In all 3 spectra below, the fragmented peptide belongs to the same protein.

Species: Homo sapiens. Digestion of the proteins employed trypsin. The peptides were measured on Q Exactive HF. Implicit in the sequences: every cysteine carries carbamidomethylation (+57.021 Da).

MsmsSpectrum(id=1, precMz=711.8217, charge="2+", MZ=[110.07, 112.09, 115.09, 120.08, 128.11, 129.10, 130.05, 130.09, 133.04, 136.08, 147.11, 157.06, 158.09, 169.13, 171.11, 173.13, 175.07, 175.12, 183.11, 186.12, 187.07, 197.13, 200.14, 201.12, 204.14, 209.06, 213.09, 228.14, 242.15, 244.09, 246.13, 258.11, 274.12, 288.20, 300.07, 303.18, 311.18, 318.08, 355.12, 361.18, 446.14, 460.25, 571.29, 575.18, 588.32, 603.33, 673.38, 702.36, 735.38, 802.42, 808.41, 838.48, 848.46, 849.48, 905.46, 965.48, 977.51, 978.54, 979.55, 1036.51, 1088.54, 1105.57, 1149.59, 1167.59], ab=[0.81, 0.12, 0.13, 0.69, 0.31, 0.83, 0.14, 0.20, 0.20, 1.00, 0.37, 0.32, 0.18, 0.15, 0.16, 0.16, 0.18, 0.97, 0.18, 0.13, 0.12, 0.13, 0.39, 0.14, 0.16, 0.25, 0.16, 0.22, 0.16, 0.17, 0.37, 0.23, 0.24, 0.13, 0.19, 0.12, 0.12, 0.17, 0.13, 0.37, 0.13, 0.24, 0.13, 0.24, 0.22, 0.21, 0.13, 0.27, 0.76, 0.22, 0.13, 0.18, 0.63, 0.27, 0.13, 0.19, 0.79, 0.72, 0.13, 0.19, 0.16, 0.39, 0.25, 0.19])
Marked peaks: 112.09 = immonium R-17; 120.08 = immonium F; 130.05 = a1; 133.04 = immonium C(cam); 158.09 = y1-17; 175.12 = y1; 300.07 = b2-18; 318.08 = b2; 361.18 = y3; 446.14 = b3; 460.25 = y4; 571.29 = y5-17; 575.18 = b4; 588.32 = y5; 735.38 = y6; 848.46 = y7; 977.51 = y8; 1088.54 = y9-17; 1105.57 = y9
Proposed peptide: (ac)-DCQELFQVGER [0.85]

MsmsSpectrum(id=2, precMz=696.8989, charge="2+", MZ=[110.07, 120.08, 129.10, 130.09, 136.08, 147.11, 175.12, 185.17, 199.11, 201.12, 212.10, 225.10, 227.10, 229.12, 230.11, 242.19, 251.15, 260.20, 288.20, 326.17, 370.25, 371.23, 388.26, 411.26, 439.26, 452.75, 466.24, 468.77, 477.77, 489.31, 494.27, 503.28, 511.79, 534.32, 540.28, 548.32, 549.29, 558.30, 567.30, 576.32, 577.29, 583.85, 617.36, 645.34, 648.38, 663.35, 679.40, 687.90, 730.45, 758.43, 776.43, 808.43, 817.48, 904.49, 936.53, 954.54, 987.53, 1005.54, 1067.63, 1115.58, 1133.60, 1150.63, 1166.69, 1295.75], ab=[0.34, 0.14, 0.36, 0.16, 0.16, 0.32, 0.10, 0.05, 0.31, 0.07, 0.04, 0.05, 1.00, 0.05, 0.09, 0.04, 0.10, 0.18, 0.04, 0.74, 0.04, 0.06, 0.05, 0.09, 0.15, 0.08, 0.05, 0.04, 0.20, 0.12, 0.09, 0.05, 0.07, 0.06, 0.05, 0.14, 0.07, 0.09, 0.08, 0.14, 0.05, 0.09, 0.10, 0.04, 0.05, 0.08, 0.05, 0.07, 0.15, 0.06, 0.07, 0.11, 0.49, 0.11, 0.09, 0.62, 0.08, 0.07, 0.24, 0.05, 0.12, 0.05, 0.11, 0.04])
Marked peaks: 110.07 = immonium H; 129.10 = y1-18; 130.09 = y1-17; 147.11 = y1; 199.11 = a2; 201.12 = int. SL; 212.10 = int. QT-18; 225.10 = int. HS; 227.10 = b2; 229.12 = int. EV; 230.11 = int. QT; 242.19 = y2-18; 251.15 = int. LH; 260.20 = y2; 326.17 = b3; 370.25 = y3-18; 371.23 = y3-17; 388.26 = y3; 411.26 = a4; 439.26 = b4; 452.75 = b8^2; 466.24 = int. HSLQ; 468.77 = y8-18^2; 477.77 = y8^2; 489.31 = y4; 494.27 = b9-18^2; 503.28 = b9^2; 534.32 = y9^2; 548.32 = a5; 567.30 = b10^2; 576.32 = b5; 583.85 = y10^2; 617.36 = y5; 645.34 = b6-18; 648.38 = y11^2; 663.35 = b6; 687.90 = p-18^2; 730.45 = y6; 758.43 = b7-18; 776.43 = b7; 817.48 = y7; 904.49 = b8; 936.53 = y8-18; 954.54 = y8; 987.53 = b9-18; 1005.54 = b9; 1067.63 = y9; 1115.58 = b10-18; 1133.60 = b10; 1166.69 = y10; 1295.75 = y11
Proposed peptide: PEVLHSLQTQLK [0.99]

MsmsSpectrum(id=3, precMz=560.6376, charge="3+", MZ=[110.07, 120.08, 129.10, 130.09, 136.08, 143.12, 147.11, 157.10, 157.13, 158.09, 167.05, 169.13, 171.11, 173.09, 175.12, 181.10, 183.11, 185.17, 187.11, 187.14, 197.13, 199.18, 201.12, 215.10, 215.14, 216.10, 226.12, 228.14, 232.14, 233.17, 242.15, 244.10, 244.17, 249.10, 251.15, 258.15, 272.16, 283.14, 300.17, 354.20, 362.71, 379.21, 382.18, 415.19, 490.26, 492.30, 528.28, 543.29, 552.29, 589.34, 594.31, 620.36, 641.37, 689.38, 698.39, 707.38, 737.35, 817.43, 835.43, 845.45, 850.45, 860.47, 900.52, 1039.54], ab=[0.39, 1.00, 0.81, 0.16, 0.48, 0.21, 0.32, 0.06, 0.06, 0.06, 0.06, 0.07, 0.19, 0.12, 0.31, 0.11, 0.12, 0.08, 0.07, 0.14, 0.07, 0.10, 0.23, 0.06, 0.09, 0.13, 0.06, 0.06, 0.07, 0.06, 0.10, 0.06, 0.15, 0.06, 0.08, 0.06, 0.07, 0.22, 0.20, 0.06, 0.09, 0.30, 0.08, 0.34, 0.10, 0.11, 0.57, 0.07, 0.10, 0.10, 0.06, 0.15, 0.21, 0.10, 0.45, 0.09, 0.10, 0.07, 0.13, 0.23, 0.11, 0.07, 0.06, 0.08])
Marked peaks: 110.07 = immonium H; 120.08 = immonium F; 129.10 = y1-18; 130.09 = y1-17; 143.12 = int. GL-28; 147.11 = y1; 171.11 = int. GL; 216.10 = int. QS; 242.15 = b2; 251.15 = int. HL; 283.14 = y2-17; 300.17 = y2; 354.20 = b6^2; 379.21 = b3; 382.18 = int. LDH(ox); 415.19 = y3; 492.30 = b4; 528.28 = y4; 620.36 = b5; 641.37 = y5; 689.38 = b6-18; 698.39 = y6; 707.38 = b6; 817.43 = b7-18; 835.43 = b7; 845.45 = y7; 1039.54 = b9
Proposed peptide: IQHLQSQFGLLDH(ox)K [0.90]

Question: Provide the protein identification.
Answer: Angiopoietin-related protein 4 (ANGPTL4, Q9BY76).

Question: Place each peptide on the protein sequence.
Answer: PEVLHSLQTQLK (99-110), IQHLQSQFGLLDHK (137-150), DCQELFQVGER (187-197).

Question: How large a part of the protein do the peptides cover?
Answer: Sequence coverage: 37/406 residues, 9%.